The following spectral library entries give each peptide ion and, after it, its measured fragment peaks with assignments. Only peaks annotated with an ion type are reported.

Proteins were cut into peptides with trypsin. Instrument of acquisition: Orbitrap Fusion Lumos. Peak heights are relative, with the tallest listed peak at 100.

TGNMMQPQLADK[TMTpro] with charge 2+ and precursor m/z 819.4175
976.581 / 100.0 (y6 isotope)
975.578 / 82.9 (y6)
451.320 / 52.0 (y1)
637.384 / 43.3 (y3)
273.119 / 40.5 (b3)
566.347 / 32.1 (y2)
750.468 / 26.4 (y4)
404.159 / 22.2 (b4)
535.200 / 13.9 (b5)
1086.616 / 12.5 (y7-NH3)
226.118 / 11.7 (internal-QP)
518.174 / 8.7 (b5-NH3)
663.258 / 7.8 (b6)
543.318 / 7.0 (y7-H2O++)
339.202 / 6.7 (internal-PQL)
391.147 / 5.9 (internal-MMQ)
305.214 / 5.8 (intact tag)
376.165 / 5.6 (a4)
878.533 / 5.5 (y5)
260.106 / 5.3 (internal-MQ)
303.111 / 4.8 (internal-GNM)
246.091 / 4.7 (internal-NM)
525.265 / 4.6 (internal-PQLAD)
255.108 / 4.5 (b3-H2O)
488.292 / 4.4 (y6++)
245.124 / 4.0 (a3)
645.250 / 3.8 (b6-H2O)
646.235 / 2.8 (b6-NH3)
Est. probability: 99%

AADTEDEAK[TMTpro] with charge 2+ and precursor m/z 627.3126
522.357 / 100.0 (y2)
451.321 / 78.6 (y1)
766.427 / 77.7 (y4)
651.400 / 40.5 (y3)
895.470 / 25.7 (y5)
258.108 / 22.9 (b3)
217.082 / 20.1 (internal-DT)
143.081 / 19.0 (b2)
359.156 / 18.3 (b4)
328.113 / 16.1 (internal-DTE-H2O)
341.145 / 15.9 (b4-H2O)
346.124 / 15.5 (internal-DTE)
633.390 / 13.1 (y3-H2O)
877.458 / 13.0 (y5-H2O)
199.071 / 11.1 (internal-DT-H2O)
270.108 / 11.0 (internal-ADT-H2O)
189.087 / 10.0 (internal-DT-CO)
115.087 / 9.7 (a2)
245.077 / 9.5 (internal-ED)
231.097 / 8.2 (internal-TE)
996.517 / 7.4 (y6)
748.419 / 7.2 (y4-H2O)
470.188 / 7.0 (b5-H2O)
288.119 / 6.0 (internal-ADT)
203.103 / 6.0 (internal-TE-CO)
316.114 / 5.4 (internal-DEA)
461.151 / 5.2 (internal-DTED)
305.214 / 5.1 (intact tag)
1111.547 / 4.2 (y7)
417.160 / 4.1 (internal-ADTE)
585.213 / 3.8 (b6-H2O)
603.225 / 3.8 (b6)
978.511 / 2.5 (y6-H2O)
Est. probability: 99%

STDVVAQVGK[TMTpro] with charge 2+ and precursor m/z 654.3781
508.341 / 100.0 (y2)
607.408 / 56.9 (y3)
304.114 / 47.8 (b3)
451.319 / 33.3 (y1)
735.468 / 31.8 (y4)
806.504 / 30.9 (y5)
403.181 / 30.7 (b4)
375.188 / 24.8 (a4)
286.103 / 18.5 (b3-H2O)
502.250 / 15.0 (b5)
718.444 / 11.6 (y4-NH3)
905.576 / 9.2 (y6)
484.241 / 9.1 (b5-H2O)
305.214 / 7.9 (intact tag)
Est. probability: 99%

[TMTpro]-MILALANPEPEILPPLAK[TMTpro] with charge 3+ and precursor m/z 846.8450
829.544 / 100.0 (y5)
662.421 / 66.2 (b3)
415.275 / 51.1 (y5++)
733.456 / 47.0 (b4)
549.337 / 46.6 (b2)
1031.618 / 37.1 (b7)
917.580 / 32.2 (b6)
227.102 / 32.0 (internal-PE)
340.185 / 24.1 (internal-PEI)
732.494 / 23.7 (y4)
366.750 / 15.3 (y4++)
522.355 / 14.1 (y2)
451.319 / 11.5 (y1)
1257.713 / 10.4 (b9)
634.428 / 10.3 (a3)
436.254 / 9.6 (b1)
453.197 / 8.3 (internal-PEPE)
942.625 / 7.7 (y6)
635.440 / 7.4 (y3)
1003.631 / 6.8 (a7)
1281.803 / 6.0 (y9)
199.107 / 5.7 (internal-PE-CO)
453.268 / 5.6 (internal-PEIL)
183.149 / 3.8 (internal-LP-CO)
211.143 / 3.6 (internal-LP)
Est. probability: 99%

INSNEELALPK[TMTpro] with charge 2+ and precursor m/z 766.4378
548.373 / 100.0 (y2)
661.457 / 16.8 (y3)
451.320 / 11.9 (y1)
732.494 / 11.6 (y4)
845.582 / 4.5 (y5)
373.135 / 3.5 (internal-NEE)
670.267 / 3.1 (b6-NH3)
228.134 / 3.0 (b2)
305.215 / 2.8 (intact tag)
687.291 / 2.5 (b6)
460.167 / 2.3 (internal-SNEE)
244.093 / 2.3 (internal-NE)
558.251 / 2.3 (b5)
445.166 / 2.2 (internal-NSNE)
974.622 / 2.1 (y6)
202.082 / 2.1 (internal-NS)
372.175 / 1.9 (internal-EEL)
331.125 / 1.9 (internal-SNE)
783.351 / 1.8 (b7-NH3)
541.224 / 1.7 (b5-NH3)
854.389 / 1.6 (b8-NH3)
669.288 / 1.5 (b6-H2O)
540.236 / 1.4 (b5-H2O)
643.445 / 1.3 (y3-H2O)
315.166 / 1.2 (b3)
871.413 / 1.2 (b8)
956.606 / 1.1 (y6-H2O)
259.092 / 1.0 (internal-EE)
Est. probability: 99%